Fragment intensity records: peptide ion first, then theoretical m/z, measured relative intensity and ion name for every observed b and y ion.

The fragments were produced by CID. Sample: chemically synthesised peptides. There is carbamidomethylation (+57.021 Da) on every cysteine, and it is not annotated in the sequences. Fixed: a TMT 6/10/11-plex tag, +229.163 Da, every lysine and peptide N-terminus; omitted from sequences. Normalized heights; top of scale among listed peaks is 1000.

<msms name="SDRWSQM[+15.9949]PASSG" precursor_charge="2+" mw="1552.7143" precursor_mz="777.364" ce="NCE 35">
<mz>418.193 432.229 568.771 652.816 696.332 739.848 1122.500 1136.536</mz>
<I>333 667 333 1000 667 333 333 333</I>
<ion>"y5" "b2" "b7²⁺" "b9²⁺" "b10²⁺" "b11²⁺" "y10" "b7"</ion>
</msms>

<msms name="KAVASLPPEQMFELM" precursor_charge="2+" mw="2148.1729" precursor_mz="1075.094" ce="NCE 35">
<mz>563.373 587.428 658.465 676.421 740.450 757.534 805.971 828.571 879.505 915.603 927.395 944.026 1000.568 1024.448 1028.687 1121.501 1125.740 1234.585 1351.835 1479.894 1610.934</mz>
<I>20 50 40 40 200 80 240 90 130 180 10 1000 550 40 870 670 30 30 40 30 20</I>
<ion>"b7²⁺" "b1" "b2" "b9²⁺" "b10²⁺" "b3" "b11²⁺" "b4" "b12²⁺" "b5" "y7" "b13²⁺" "b14²⁺" "y8" "b6" "y9" "b7" "y10" "b9" "b10" "b11"</ion>
</msms>

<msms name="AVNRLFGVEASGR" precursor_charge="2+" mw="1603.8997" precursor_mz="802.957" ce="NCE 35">
<mz>301.207 390.210 400.276 465.790 494.301 514.319 519.252 543.835 546.301 603.323 608.356 618.321 643.875 670.420 675.342 687.391 715.901 783.504 822.410 930.572 935.495 987.594 1086.662 1091.596 1205.639 1215.705 1286.742 1304.707 1373.774 1430.795</mz>
<I>140 842 105 35 18 158 53 53 70 35 298 70 228 246 228 193 509 123 158 123 368 53 140 53 18 1000 88 35 53 368</I>
<ion>"b1" "y4" "b2" "b6²⁺" "b7²⁺" "b3" "y5" "b8²⁺" "y10²⁺" "y11²⁺" "b9²⁺" "y6" "b10²⁺" "b4" "y7" "b11²⁺" "b12²⁺" "b5" "y8" "b6" "y9" "b7" "b8" "y10" "y11" "b9" "b10" "y12" "b11" "b12"</ion>
</msms>

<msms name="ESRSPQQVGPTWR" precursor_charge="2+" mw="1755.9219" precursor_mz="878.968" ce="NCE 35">
<mz>359.213 361.198 446.245 521.778 559.299 571.312 599.823 602.346 616.320 648.349 656.349 689.378 698.873 699.865 715.389 791.912 843.447 914.489 1042.548 1068.558 1141.616 1155.591 1198.638 1396.738 1398.724 1582.818</mz>
<I>50 10 20 20 40 20 60 70 70 10 20 40 60 1000 40 120 30 20 40 140 50 130 30 10 20 50</I>
<ion>"b1" "y2" "b2" "b7²⁺" "y4" "b8²⁺" "b9²⁺" "b3" "y5" "b10²⁺" "y11²⁺" "b4" "b11²⁺" "y12²⁺" "y6" "b12²⁺" "y7" "b6" "b7" "y9" "b8" "y10" "b9" "b11" "y12" "b12"</ion>
</msms>